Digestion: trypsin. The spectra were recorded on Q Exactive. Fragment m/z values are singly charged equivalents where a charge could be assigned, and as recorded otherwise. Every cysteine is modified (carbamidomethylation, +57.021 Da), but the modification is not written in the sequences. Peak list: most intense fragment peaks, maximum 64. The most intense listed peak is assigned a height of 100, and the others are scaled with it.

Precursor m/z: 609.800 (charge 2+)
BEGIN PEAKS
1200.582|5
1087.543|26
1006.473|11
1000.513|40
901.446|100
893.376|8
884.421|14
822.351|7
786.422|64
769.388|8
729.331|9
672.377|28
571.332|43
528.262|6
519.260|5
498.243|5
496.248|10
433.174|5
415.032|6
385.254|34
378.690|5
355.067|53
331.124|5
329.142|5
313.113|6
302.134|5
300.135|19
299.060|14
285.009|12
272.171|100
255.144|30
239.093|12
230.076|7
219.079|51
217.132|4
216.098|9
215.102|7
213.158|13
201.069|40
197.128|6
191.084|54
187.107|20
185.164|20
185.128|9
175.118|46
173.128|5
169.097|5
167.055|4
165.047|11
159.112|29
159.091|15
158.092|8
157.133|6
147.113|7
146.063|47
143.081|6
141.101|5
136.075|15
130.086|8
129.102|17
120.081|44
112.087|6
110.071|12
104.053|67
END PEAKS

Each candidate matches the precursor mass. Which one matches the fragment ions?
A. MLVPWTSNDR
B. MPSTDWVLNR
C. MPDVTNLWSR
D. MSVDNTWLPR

Which one? D, MSVDNTWLPR. Ion types: b and y; matched: 2 for A, 2 for B, 2 for C and 11 for D.

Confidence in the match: 99%
Marked peaks: 104.053 -> Imm-M | 112.087 -> Imm-R-NH3 | 158.092 -> y1-NH3 | 159.091 -> Imm-W | 159.112 -> internal SV-CO | 169.097 -> internal SV-H2O | 175.118 -> y1 | 187.107 -> internal SV | 191.084 -> a2 | 201.069 -> b2-H2O | 215.102 -> internal VD | 216.098 -> internal NT | 219.079 -> b2 | 230.076 -> internal DN | 255.144 -> y2-NH3 | 272.171 -> y2 | 300.135 -> b3-H2O | 302.134 -> internal SVD | 313.113 -> internal DNT-H2O | 329.142 -> internal VDN | 331.124 -> internal DNT | 385.254 -> y3 | 433.174 -> b4 | 571.332 -> y4 | 672.377 -> y5 | 769.388 -> y6-NH3 | 786.422 -> y6 | 884.421 -> y7-NH3 | 901.446 -> y7 | 1000.513 -> y8 | 1087.543 -> y9